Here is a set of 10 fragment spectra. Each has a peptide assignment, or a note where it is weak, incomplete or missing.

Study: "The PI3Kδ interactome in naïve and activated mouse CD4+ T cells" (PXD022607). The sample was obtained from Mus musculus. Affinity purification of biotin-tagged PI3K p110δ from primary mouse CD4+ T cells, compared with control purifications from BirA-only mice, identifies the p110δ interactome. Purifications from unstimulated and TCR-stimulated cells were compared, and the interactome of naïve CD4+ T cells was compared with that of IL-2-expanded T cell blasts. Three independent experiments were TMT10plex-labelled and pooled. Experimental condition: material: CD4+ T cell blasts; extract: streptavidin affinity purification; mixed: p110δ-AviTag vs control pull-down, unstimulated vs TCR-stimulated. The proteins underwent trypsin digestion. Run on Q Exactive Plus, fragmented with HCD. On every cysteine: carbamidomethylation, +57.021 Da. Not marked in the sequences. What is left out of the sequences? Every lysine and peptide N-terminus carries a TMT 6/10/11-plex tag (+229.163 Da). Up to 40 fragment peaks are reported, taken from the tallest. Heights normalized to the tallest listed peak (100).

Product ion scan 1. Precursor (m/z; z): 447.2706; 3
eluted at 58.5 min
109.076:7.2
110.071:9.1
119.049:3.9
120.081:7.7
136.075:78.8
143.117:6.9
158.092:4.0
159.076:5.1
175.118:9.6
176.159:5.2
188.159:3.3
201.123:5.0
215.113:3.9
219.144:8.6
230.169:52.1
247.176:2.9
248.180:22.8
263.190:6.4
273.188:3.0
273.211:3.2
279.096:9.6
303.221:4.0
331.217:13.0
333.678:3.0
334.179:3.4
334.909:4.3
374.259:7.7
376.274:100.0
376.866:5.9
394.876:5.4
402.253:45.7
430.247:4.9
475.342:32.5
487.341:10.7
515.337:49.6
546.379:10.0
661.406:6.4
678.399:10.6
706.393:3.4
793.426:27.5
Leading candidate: TALYDAVK as its M+1 isotope
Certainty: confident, 99%
Alternatives: none in contention
Molecular formula: C56[13C]8H105N11[15N]2O17
Monoisotopic mass: 1337.7960 Da
Bond coverage: 7 of 7
Fragment assignments: 376.274 [y1], 136.075 [immonium Y], 230.169 [tag ion], 515.337 [b3], 402.253 [b2], 475.342 [y2], 793.426 [b5], 331.217 [b1], 487.341 [a3], 678.399 [b4], 546.379 [y3], 279.096 [YD internal], 374.259 [a2], 661.406 [y4], 303.221 [a1]

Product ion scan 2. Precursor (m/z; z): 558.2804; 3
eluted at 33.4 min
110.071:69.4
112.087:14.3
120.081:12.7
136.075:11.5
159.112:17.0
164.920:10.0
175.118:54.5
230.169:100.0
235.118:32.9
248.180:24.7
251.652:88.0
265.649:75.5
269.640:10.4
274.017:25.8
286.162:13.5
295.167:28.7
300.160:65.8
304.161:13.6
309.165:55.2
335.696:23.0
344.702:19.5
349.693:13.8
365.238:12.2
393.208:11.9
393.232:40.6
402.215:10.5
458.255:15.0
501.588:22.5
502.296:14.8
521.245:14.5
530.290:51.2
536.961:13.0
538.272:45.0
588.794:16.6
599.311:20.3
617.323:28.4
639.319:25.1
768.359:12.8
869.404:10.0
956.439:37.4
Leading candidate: YHSVSTETPHER as its M+1 isotope
Certainty: confident, 99%
Alternatives: none in contention
Molecular formula: C69[13C]4H111N20[15N]O24
Monoisotopic mass: 1670.8215 Da
Bond coverage: 10 of 11
Fragment assignments: 230.169 [tag ion], 265.649 [b2^2], 110.071 [immonium H], 300.160 [b3-H2O^2], 309.165 [b3^2], 175.118 [y1], 530.290 [b2], 538.272 [y4], 393.232 [b1], 956.439 [y8], 235.118 [PH internal], 617.323 [b3], 639.319 [y5], 599.311 [b3-H2O], 502.296 [a2], 521.245 [y4-NH3], 112.087 [immonium R-NH3], 349.693 [b4-H2O^2], 304.161 [y2], 768.359 [y6], 365.238 [a1], 393.208 [b5-H2O^2], 136.075 [immonium Y], 402.215 [b5^2], 269.640 [y4^2], 869.404 [y7]

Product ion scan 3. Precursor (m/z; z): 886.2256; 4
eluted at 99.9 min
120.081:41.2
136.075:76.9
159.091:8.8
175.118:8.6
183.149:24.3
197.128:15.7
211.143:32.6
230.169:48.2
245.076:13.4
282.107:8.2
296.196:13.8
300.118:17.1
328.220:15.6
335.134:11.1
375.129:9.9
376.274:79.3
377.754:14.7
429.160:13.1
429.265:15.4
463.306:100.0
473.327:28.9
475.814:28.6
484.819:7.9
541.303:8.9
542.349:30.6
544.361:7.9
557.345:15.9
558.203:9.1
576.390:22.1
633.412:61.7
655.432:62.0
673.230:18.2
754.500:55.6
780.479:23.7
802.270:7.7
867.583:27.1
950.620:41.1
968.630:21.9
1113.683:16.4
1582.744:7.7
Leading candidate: AQILVLTYPLIGNYGIPSDEEDEFGLSK as its M+2 isotope
Certainty: likely, 80%
Alternatives: AQILVLTYPLIGN[Deamidated]YGIPSDEEDEFGLSK as its M+1 isotope (unlikely, 10%)
A deamidated peptide is hard to tell from a heavier isotope of the unmodified one.
Fragment assignments, assuming the first: 463.306 [y2], 376.274 [y1], 136.075 [immonium Y], 655.432 [b4], 633.412 [y4], 754.500 [b5], 230.169 [tag ion], 120.081 [immonium F], 950.620 [b7-H2O], 211.143 [PL internal], 542.349 [b3], 867.583 [b6], 183.149 [PL-CO internal], 780.479 [y5], 576.390 [y3], 968.630 [b7], 673.230 [PSDEED internal], 300.118 [PSD internal], 1113.683 [b8-H2O], 429.265 [b2], 245.076 [DE internal], 429.160 [PSDE internal], 335.134 [GNY internal], 558.203 [PSDEE internal], 282.107 [PSD-H2O internal]

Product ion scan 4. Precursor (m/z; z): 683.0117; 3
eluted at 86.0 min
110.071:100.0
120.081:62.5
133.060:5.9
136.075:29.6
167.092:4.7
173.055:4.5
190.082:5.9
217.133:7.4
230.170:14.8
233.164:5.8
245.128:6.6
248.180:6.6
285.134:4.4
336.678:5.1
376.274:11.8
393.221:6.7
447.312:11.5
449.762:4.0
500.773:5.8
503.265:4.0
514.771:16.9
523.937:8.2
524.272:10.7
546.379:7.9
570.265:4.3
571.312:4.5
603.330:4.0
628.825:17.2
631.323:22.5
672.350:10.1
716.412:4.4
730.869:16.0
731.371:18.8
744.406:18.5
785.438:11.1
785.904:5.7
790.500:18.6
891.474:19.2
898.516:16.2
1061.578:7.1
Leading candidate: ESGQLFHIDFGHFLGN
Certainty: confident, 99%
Alternatives: none in contention
Molecular formula: C92[13C]4H136N23[15N]O26
Monoisotopic mass: 2046.0162 Da
Bond coverage: 10 of 15
Fragment assignments: 110.071 [immonium H], 120.081 [immonium F], 631.323 [b4], 891.474 [b6], 731.371 [b11^2 iso1], 744.406 [b5], 628.825 [b9^2], 514.771 [b7^2], 730.869 [b11^2], 230.170 [tag ion], 190.082 [y2], 133.060 [y1], 571.312 [b8^2], 173.055 [y2-NH3], 716.412 [a5], 285.134 [FH internal], 570.265 [y5-NH3], 503.265 [b3], 603.330 [a4]

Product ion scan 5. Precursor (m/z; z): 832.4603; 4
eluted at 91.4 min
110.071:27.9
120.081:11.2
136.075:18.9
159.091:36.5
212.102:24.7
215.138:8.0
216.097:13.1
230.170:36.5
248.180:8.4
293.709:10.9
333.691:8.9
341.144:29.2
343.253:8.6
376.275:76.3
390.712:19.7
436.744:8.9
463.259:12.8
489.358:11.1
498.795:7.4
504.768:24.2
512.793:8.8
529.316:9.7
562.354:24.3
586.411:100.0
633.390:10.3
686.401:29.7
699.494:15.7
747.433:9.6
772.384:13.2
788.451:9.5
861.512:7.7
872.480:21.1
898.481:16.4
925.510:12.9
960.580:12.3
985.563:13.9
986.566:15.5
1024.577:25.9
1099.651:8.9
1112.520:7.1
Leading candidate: IANLM[Oxidation]HVPPSLFTEPNEISQYLPIK as its M+1 isotope
Certainty: probable, 85%
Alternatives: none of these (unlikely, 15%)
Molecular formula: C148[13C]8H247N33[15N]2O42S
Monoisotopic mass: 3324.8198 Da
Bond coverage: 9 of 24
Fragment assignments: 586.411 [y3], 376.275 [y1], 230.170 [tag ion], 341.144 [EPN internal], 110.071 [immonium H], 1024.577 [b7], 212.102 [PN internal], 136.075 [immonium Y], 898.481 [b14^2], 699.494 [y4], 216.097 [SQ internal], 925.510 [b6], 463.259 [b6^2], 960.580 [b7-CH4SO], 120.081 [immonium F], 489.358 [y2], 293.709 [y3^2], 788.451 [b5], 512.793 [b7^2], 343.253 [b1], 861.512 [b6-CH4SO]

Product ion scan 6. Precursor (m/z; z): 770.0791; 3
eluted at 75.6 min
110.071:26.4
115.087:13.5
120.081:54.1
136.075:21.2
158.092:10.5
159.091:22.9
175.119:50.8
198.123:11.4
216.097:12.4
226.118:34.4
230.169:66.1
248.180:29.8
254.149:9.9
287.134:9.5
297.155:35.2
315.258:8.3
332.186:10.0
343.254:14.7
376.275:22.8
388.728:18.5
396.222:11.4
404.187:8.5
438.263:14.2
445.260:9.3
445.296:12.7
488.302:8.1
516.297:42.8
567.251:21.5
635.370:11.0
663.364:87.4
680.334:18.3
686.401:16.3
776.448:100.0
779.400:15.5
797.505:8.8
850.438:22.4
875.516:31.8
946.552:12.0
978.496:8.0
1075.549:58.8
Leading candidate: TNAFLVATNAPQAVLYNDR as its M+1 isotope
Certainty: confident, 98%
Alternatives: none in contention
Molecular formula: C100[13C]4H164N27[15N]O31
Monoisotopic mass: 2306.2222 Da
Bond coverage: 14 of 18
Fragment assignments: 776.448 [b5], 663.364 [b4], 230.169 [tag ion], 1075.549 [y9], 120.081 [immonium F], 175.119 [y1], 516.297 [b3], 297.155 [APQ internal], 226.118 [PQ internal], 875.516 [b6], 850.438 [y7], 567.251 [y4], 136.075 [immonium Y], 680.334 [y5], 779.400 [y6], 216.097 [TN internal], 946.552 [b7], 396.222 [PQAV internal], 198.123 [PQ-CO internal], 635.370 [a4], 158.092 [y1-NH3], 287.134 [ATN internal], 445.260 [b2], 404.187 [y3], 488.302 [a3], 978.496 [y8]

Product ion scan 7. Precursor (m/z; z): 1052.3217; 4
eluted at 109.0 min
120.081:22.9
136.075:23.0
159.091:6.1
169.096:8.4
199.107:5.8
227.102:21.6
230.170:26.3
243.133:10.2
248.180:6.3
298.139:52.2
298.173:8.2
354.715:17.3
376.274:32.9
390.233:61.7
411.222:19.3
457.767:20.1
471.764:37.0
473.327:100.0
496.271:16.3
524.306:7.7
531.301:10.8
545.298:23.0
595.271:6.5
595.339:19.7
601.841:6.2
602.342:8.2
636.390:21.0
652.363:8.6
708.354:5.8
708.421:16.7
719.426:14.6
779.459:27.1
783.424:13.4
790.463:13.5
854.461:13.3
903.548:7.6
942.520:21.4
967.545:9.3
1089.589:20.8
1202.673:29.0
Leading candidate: EHVLAYFLPEAPAELLQIFDEAALEVVLAM[Oxidation]YPK as its M+2 isotope
Certainty: probable, 90%
Alternatives: none in contention
Molecular formula: C193[13C]8H309N39[15N]2O54S
Monoisotopic mass: 4203.2623 Da
Bond coverage: 13 of 32
Fragment assignments: 473.327 [y2], 390.233 [b5^2], 298.139 [PEA internal], 471.764 [b6^2], 376.274 [y1], 1202.673 [b8], 779.459 [b5], 230.170 [tag ion], 136.075 [immonium Y], 545.298 [b7^2], 120.081 [immonium F], 227.102 [PE internal], 942.520 [b6], 636.390 [y3], 1089.589 [b7], 595.339 [b3], 411.222 [LPEA internal], 354.715 [b4^2], 708.421 [b4], 496.271 [b2], 719.426 [y4-CH4SO], 790.463 [y5-CH4SO], 783.424 [y4], 854.461 [y5], 243.133 [EL internal], 967.545 [y6], 652.363 [PAELLQ internal], 169.096 [AP internal], 602.342 [b8^2 iso1], 298.173 [b3^2], 524.306 [PAELL internal], 903.548 [y6-CH4SO], 595.271 [PEAPAE internal], 601.841 [b8^2], 199.107 [PE-CO internal]

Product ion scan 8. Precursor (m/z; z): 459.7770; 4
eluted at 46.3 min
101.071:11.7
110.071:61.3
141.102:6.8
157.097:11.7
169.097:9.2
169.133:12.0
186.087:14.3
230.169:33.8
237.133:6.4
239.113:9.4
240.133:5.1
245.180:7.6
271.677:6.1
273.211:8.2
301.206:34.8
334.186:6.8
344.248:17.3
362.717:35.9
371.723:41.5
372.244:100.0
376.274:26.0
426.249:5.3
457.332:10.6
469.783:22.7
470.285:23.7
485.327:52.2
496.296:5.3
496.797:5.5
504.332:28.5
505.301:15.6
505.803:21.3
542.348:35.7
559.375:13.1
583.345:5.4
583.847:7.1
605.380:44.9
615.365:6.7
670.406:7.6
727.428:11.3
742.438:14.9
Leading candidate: AALGQGVAPVHTQK as its M+1 isotope
Certainty: confident, 99%
Alternatives: none in contention
Molecular formula: C76[13C]8H141N21[15N]2O22
Monoisotopic mass: 1834.0831 Da
Bond coverage: 12 of 13
Fragment assignments: 372.244 [b2], 110.071 [immonium H], 485.327 [b3], 605.380 [y3], 371.723 [y4^2], 362.717 [y4-H2O^2], 542.348 [b4], 301.206 [b1], 230.169 [tag ion], 504.332 [y2], 376.274 [y1], 470.285 [y6^2 iso1], 469.783 [y6^2], 505.803 [y7^2 iso1], 344.248 [a2], 505.301 [y7^2], 742.438 [y4], 186.087 [GQ internal], 101.071 [immonium Q], 157.097 [GV internal], 727.428 [b6], 457.332 [a3], 239.113 [HT internal], 169.097 [AP internal], 273.211 [a1], 670.406 [b5], 583.847 [y9^2 iso1], 334.186 [PVH internal], 141.102 [AP-CO internal], 237.133 [VH internal], 496.797 [y7-H2O^2 iso1], 583.345 [y9^2], 496.296 [y7-H2O^2]

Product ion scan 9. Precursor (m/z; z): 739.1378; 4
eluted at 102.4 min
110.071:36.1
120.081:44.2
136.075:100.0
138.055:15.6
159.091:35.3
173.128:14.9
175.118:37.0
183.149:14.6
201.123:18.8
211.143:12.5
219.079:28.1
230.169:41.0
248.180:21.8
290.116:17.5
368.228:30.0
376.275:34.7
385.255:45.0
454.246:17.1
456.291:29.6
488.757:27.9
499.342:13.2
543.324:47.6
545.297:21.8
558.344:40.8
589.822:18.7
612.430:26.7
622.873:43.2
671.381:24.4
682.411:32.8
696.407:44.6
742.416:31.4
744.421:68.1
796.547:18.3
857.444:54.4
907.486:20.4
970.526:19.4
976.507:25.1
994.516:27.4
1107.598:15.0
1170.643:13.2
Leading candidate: VAGTWYSLAM[Oxidation]AASDISLLDAQSAPLR as its M+1 isotope
Certainty: confident, 99%
Alternatives: none in contention
Molecular formula: C128[13C]4H211N32[15N]O41S
Monoisotopic mass: 2951.5265 Da
Bond coverage: 14 of 25
Fragment assignments: 136.075 [immonium Y], 744.421 [b5], 857.444 [y8], 543.324 [y5], 385.255 [y3], 230.169 [tag ion], 558.344 [b4], 175.118 [y1], 159.091 [immonium W], 742.416 [y7], 368.228 [y3-NH3], 456.291 [y4], 219.079 [AM[Oxidation] internal], 994.516 [b7], 976.507 [b7-H2O], 671.381 [y6], 907.486 [b6], 970.526 [y9], 201.123 [SL internal], 290.116 [AM[Oxidation]A internal], 1107.598 [b8], 173.128 [SL-CO internal], 183.149 [PL-CO internal], 1170.643 [y11], 211.143 [PL internal]

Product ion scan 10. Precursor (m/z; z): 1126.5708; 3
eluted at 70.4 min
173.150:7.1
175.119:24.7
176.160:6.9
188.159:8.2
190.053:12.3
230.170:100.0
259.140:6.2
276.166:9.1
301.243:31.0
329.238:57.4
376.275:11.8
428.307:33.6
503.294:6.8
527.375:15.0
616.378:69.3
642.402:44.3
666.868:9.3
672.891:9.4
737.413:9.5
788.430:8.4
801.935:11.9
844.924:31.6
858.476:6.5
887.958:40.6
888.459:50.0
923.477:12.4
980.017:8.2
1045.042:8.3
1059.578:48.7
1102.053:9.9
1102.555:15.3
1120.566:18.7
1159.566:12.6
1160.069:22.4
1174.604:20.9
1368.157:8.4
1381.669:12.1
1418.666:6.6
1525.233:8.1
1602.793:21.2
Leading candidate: VVVDSEEKEEGDALEDDGTLGDIQVTR as its M+1 isotope
Certainty: confident, 99%
Alternatives: none in contention
Molecular formula: C136[13C]8H236N34[15N]2O56
Monoisotopic mass: 3375.6935 Da
Bond coverage: 18 of 26
Fragment assignments: 230.170 [tag ion], 616.378 [y5], 329.238 [b1], 888.459 [b12^2 iso1], 1059.578 [y10], 642.402 [b4], 887.958 [b12^2], 428.307 [b2], 301.243 [a1], 175.119 [y1], 1160.069 [b17^2 iso1], 1602.793 [y15], 1174.604 [y11], 1120.566 [precursor-NH3^3], 1102.555 [b16^2 iso1], 527.375 [b3], 1159.566 [b17^2], 923.477 [b13^2], 801.935 [b10^2], 1102.053 [b16^2], 737.413 [b9^2], 672.891 [b8^2], 276.166 [y2], 1368.157 [y23^2], 788.430 [y7], 980.017 [b14^2], 503.294 [y4], 1418.666 [y13], 858.476 [b6], 259.140 [y2-NH3]